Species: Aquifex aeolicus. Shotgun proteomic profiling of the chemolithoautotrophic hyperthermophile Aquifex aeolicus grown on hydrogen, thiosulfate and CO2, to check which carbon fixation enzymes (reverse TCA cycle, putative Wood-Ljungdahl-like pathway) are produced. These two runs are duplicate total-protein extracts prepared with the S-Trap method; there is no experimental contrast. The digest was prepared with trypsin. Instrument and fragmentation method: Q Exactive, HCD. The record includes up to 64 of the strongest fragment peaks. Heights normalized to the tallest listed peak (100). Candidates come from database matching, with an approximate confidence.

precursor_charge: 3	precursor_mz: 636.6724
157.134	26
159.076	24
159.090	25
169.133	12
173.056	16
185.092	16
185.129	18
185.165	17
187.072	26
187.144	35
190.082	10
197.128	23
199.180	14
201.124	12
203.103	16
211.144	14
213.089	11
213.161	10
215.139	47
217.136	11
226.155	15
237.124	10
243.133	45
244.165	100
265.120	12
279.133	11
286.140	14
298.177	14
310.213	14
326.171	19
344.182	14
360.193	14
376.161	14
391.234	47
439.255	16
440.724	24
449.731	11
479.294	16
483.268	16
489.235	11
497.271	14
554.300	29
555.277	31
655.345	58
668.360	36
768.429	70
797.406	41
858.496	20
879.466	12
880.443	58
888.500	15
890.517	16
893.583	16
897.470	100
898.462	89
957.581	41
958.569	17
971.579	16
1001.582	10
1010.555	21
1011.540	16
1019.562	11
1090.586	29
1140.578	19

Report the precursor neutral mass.
Multiplying (m/z − 1.00728) by 3 gives a neutral mass of 1906.995 Da.

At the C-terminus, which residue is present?
Lysine, symbol K.

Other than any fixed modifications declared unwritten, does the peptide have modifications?
None to report.

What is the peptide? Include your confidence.
DDKPVLETIEITYFPK
Confidence in the match: 0.99
Other possibilities: none close

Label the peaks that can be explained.
169.133 internal PV-CO
185.165 internal VL-CO
187.144 internal TI-CO
197.128 internal PV
213.161 internal VL
215.139 internal TI
226.155 y2-H2O
237.124 internal TY-CO
243.133 internal LE
244.165 y2
265.120 internal TY
310.213 internal PVL
326.171 b6-NH3++
344.182 internal LET
391.234 y3
439.255 internal PVLE
440.724 b8-H2O++
449.731 b8++
497.271 b9-H2O++
554.300 y4
555.277 b5
655.345 y5
668.360 b6
768.429 y6
797.406 b7
879.466 y7-H2O
880.443 b8-H2O
897.470 y7
898.462 b8
1010.555 y8
1011.540 b9
1140.578 b10

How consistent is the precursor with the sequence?
Calc. m/z 636.6715, error +1.3 ppm.

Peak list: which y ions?
y2, y3, y4, y5, y6, y7 and y8.

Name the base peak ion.
Assignment for m/z 244.165: y2, i.e. the last 2 residues (PK), charge 1+.